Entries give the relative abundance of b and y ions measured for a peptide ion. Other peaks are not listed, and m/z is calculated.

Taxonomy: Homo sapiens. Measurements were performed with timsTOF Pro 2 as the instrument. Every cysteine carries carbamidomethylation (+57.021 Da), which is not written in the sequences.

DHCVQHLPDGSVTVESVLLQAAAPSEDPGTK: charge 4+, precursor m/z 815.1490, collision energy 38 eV
1. 253.0931 63 b2
2. 402.2347 100 y4
3. 415.6982 57 y8 2+
4. 551.7404 62 b9 2+
5. 623.7671 46 b11 2+
6. 673.3013 55 b12 2+
7. 723.8251 55 b13 2+
8. 733.3363 39 y7
9. 773.3594 83 b14 2+
10. 777.3097 23 b6
11. 830.3890 75 y8
12. 837.8807 26 b15 2+
13. 881.3967 45 b16 2+
14. 890.3937 32 b7
15. 901.4261 36 y9
16. 930.9309 26 b17 2+
17. 956.9968 85 y19 2+
18. 972.4633 42 y10
19. 987.4465 39 b8
20. 987.4729 55 b18 2+
21. 1043.5004 37 y11
22. 1044.0149 73 b19 2+
23. 1078.5577 50 y22 2+
24. 1102.4735 34 b9
25. 1143.5627 39 b21 2+
26. 1171.5590 17 y12
27. 1184.5975 19 y24 2+

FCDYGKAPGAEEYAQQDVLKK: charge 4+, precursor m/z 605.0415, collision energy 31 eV
1. 487.3603 30 y4
2. 534.2344 41 b10 2+
3. 546.8060 26 y9 2+
4. 598.7557 55 b11 2+
5. 602.3872 52 y5
6. 730.4457 32 y6
7. 739.8779 46 y13 2+
8. 744.8087 33 b13 2+
9. 788.4043 100 y14 2+
10. 823.9229 36 y15 2+
11. 842.3502 40 b7
12. 858.5043 46 y7
13. 929.5414 14 y8
14. 998.0128 49 y18 2+
15. 1092.6047 28 y9

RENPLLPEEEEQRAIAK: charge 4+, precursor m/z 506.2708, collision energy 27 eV
1. 249.1270 26 b4 2+
2. 400.1939 39 b3
3. 497.2467 22 b4
4. 537.2829 17 y9 2+
5. 601.8042 24 y10 2+
6. 610.3307 22 b5
7. 650.3306 100 y11 2+
8. 686.4308 3 y6
9. 706.8726 21 y12 2+
10. 723.4148 30 b6
11. 815.4734 11 y7
12. 944.5160 15 y8
13. 949.5101 11 b8
14. 1073.5586 15 y9
15. 1299.6539 9 y11

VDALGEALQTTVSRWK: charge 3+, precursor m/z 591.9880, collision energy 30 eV
1. 215.1026 7 b2
2. 286.1397 27 b3
3. 333.1921 12 y2
4. 399.2238 14 b4
5. 439.2481 26 y7 2+
6. 489.2932 12 y3
7. 559.8195 13 y9 2+
8. 576.3253 15 y4
9. 585.2878 19 b6
10. 595.3380 29 y10 2+
11. 656.3250 31 b7
12. 659.8593 25 y11 2+
13. 675.3937 17 y5
14. 688.3701 100 y12 2+
15. 744.9121 29 y13 2+
16. 776.4413 15 y6
17. 780.4307 42 y14 2+
18. 814.4255 29 b15 2+
19. 837.9441 46 y15 2+
20. 877.4890 12 y7
21. 1005.5476 10 y8
22. 1118.6317 12 y9
23. 1189.6688 14 y10

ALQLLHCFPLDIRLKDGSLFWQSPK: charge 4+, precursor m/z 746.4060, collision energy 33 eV
1. 313.1870 54 b3
2. 331.1976 54 y3
3. 396.7056 89 y6 2+
4. 426.2711 69 b4
5. 453.2476 67 y7 2+
6. 459.2562 89 y4
7. 525.2744 52 y9 2+
8. 539.3552 16 b5
9. 645.3355 74 y5
10. 711.3841 93 b12 2+
11. 781.4279 59 y13 2+
12. 789.4347 52 b13 2+
13. 792.4039 34 y6
14. 837.9699 60 y14 2+
15. 895.4834 69 y15 2+
16. 905.4880 36 y7
17. 910.0242 41 b15 2+
18. 952.0255 38 y16 2+
19. 983.5131 35 b8
20. 996.0484 24 b17 2+
21. 1000.5518 100 y17 2+
22. 1049.5415 40 y9
23. 1096.1064 49 b19 2+
24. 1169.6406 21 b20 2+
25. 1262.6803 63 b21 2+
26. 1308.6769 12 b11
27. 1399.7441 36 y23 2+

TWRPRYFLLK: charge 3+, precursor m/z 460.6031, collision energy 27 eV
1. 349.1983 65 b5 2+
2. 373.2809 34 y3
3. 430.7299 60 b6 2+
4. 444.2354 30 b3
5. 468.7869 49 y7 2+
6. 504.2641 100 b7 2+
7. 546.8375 32 y8 2+
8. 560.8062 84 b8 2+
9. 617.3482 75 b9 2+
10. 639.8771 40 y9 2+
11. 683.4127 44 y5
12. 697.3893 27 b5
13. 936.5665 48 y7
14. 1007.5210 39 b7
15. 1120.6051 67 b8

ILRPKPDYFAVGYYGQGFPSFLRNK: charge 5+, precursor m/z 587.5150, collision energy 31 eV
1. 383.2765 73 b3
2. 431.2507 100 y7 2+
3. 504.7849 78 y8 2+
4. 530.3409 85 y4
5. 565.8215 58 b9 2+
6. 601.3400 33 b10 2+
7. 625.8356 79 y11 2+
8. 677.4093 45 y5
9. 679.3850 90 b12 2+
10. 707.3673 45 y12 2+
11. 764.4413 40 y6
12. 788.8990 90 y13 2+
13. 817.4097 54 y14 2+
14. 861.4941 82 y7
15. 1130.6357 55 b9
16. 1201.6729 46 b10

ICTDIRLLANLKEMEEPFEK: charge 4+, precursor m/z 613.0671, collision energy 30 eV
1. 274.1220 69 b2
2. 276.1554 51 y2
3. 375.1697 76 b3
4. 423.2238 40 y3
5. 436.7366 80 b7 2+
6. 455.2048 73 y7 2+
7. 490.1966 46 b4
8. 493.2786 68 b8 2+
9. 519.7261 70 y8 2+
10. 520.2766 69 y4
11. 585.8186 54 b10 2+
12. 603.2807 33 b5
13. 640.3156 45 y10 2+
14. 642.3607 61 b11 2+
15. 649.3192 35 y5
16. 697.3370 54 y11 2+
17. 732.8556 77 y12 2+
18. 759.3818 100 b6
19. 770.9294 36 b13 2+
20. 778.3618 57 y6
21. 789.3976 25 y13 2+
22. 872.4658 50 b7
23. 900.9709 5 b15 2+
24. 909.4022 95 y7
25. 980.5322 54 y16 2+
26. 1038.4448 75 y8
27. 1166.5398 46 y9
28. 1170.6300 29 b10

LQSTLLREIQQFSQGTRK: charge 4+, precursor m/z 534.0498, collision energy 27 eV
1. 295.1745 73 y5 2+
2. 461.2831 46 y4
3. 471.2744 63 b8 2+
4. 540.2833 58 y9 2+
5. 589.3416 55 y5
6. 596.8253 88 y10 2+
7. 661.3466 91 y11 2+
8. 676.3737 29 y6
9. 729.4092 38 b12 2+
10. 739.3972 59 y12 2+
11. 795.9391 100 y13 2+
12. 823.4421 12 y7
13. 865.4652 45 b15 2+
14. 903.0051 40 y15 2+
15. 941.5414 54 b8
16. 951.5007 47 y8
17. 1054.6255 16 b9

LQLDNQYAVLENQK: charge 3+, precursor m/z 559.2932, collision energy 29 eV
1. 275.1714 17 y2
2. 355.2340 51 b3
3. 365.7083 41 y6 2+
4. 389.2143 49 y3
5. 470.2609 43 b4
6. 482.7585 51 y8 2+
7. 518.2569 52 y4
8. 584.3038 47 b5
9. 631.3409 85 y5
10. 712.3624 60 b6
11. 730.4094 100 y6
12. 801.4465 73 y7
13. 875.4258 37 b7
14. 946.4629 46 b8
15. 964.5098 44 y8
16. 1045.5312 21 b9
17. 1092.5684 10 y9

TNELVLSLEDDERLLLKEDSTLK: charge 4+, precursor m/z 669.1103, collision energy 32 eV
1. 216.0979 100 b2
2. 458.2245 77 b4
3. 557.2930 25 b5
4. 563.3035 76 y5
5. 658.4008 53 y11 2+
6. 670.3770 14 b6
7. 722.9221 65 y12 2+
8. 757.4091 52 b7
9. 820.4411 48 y7
10. 837.9491 83 y14 2+
11. 902.4703 69 y15 2+
12. 959.0124 100 y16 2+
13. 1002.5284 41 y17 2+
14. 1059.0704 52 y18 2+

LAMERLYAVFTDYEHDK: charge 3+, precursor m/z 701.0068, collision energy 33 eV
1. 346.1559 52 y5 2+
2. 399.1987 31 y3
3. 439.2336 28 b7 2+
4. 445.2115 50 b4
5. 454.1932 66 y7 2+
6. 474.7522 51 b8 2+
7. 524.2864 35 b9 2+
8. 527.7274 75 y8 2+
9. 528.2413 29 y4
10. 577.2617 44 y9 2+
11. 612.7802 43 y10 2+
12. 648.3445 37 b11 2+
13. 691.3046 30 y5
14. 714.3967 14 b6
15. 806.3315 48 y6
16. 877.4600 35 b7
17. 893.4258 36 y14 2+
18. 907.3792 100 y7
19. 920.4404 39 b15 2+
20. 948.4971 48 b8
21. 958.9460 98 y15 2+
22. 994.4645 30 y16 2+
23. 1047.5656 31 b9
24. 1054.4476 16 y8
25. 1153.5160 18 y9
26. 1194.6340 4 b10
27. 1224.5531 14 y10
28. 1500.7006 14 y12